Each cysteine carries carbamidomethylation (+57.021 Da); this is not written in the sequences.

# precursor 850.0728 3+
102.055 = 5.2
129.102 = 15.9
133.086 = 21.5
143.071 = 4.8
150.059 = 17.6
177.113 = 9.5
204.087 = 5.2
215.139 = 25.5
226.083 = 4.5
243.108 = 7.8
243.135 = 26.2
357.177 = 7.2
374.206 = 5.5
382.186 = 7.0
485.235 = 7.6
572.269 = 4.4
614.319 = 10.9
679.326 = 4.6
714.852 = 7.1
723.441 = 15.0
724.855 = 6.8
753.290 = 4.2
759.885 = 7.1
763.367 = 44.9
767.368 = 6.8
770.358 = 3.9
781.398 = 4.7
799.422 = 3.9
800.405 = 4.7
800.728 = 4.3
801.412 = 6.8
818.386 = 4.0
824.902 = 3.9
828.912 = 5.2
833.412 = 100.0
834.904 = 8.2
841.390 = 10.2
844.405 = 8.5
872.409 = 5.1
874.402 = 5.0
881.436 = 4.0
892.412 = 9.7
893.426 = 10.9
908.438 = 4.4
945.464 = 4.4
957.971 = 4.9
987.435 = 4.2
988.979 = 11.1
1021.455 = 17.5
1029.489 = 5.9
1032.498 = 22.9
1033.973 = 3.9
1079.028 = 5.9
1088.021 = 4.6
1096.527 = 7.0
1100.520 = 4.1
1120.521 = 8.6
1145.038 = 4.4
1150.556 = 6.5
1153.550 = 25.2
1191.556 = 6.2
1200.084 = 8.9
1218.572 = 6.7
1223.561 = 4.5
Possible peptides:
1. LENQSSQAELKEAVEEPSSKDVM | 99%
Elemental formula: C105H174N28O43S
Share of listed intensity explained: 56%
Bond coverage: 15 of 22
Species: Homo sapiens
Precursor neutral mass: 2547.197 Da
Stretches of unproven order: L1-E2, A8-E9, K11-E12, P17-D21
Interpreted peaks: 150.059: y1; 763.367: y7; 382.186: y7^2; 892.412: y8; 1021.455: y9; 1120.521: y10; 1191.556: y11; 724.855: y13^2; 781.398: y14^2; 881.436: y16^2; 945.464: y17^2; 988.979: y18^2; 1032.498: y19^2; 1096.527: y20^2; 1153.550: y21^2; 243.135: b2; 357.177: b3; 485.235: b4; 572.269: b5; 987.435: b9; 1100.520: b10; 679.326: b12^2; 714.852: b13^2; 828.912: b15^2; 893.426: b16^2; 1150.556: b21^2; 1200.084: b22^2; 874.402: y8-18; 1088.021: y20-17^2; 1145.038: y21-17^2; 215.139: a2; 844.405: parent-17^3; 243.108: int. NQ; 614.319: int. PSSKDV; 102.055: Imm-E

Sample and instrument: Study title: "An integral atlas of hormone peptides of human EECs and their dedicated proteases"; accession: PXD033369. Sample source (organism): Homo sapiens. Lysates: urea lysis, methanol/chloroform peptide extraction; supernatants acidified. Reduction/alkylation, Oasis HLB SPE. Nano-LC C18 (Poroshell 50 cm), 95 min gradient, Orbitrap Exploris 480 DDA, stepped HCD. Sample conditions: genotype: wild type. Enzyme: none (no digestion step). MS/MS acquired on Orbitrap Exploris 480.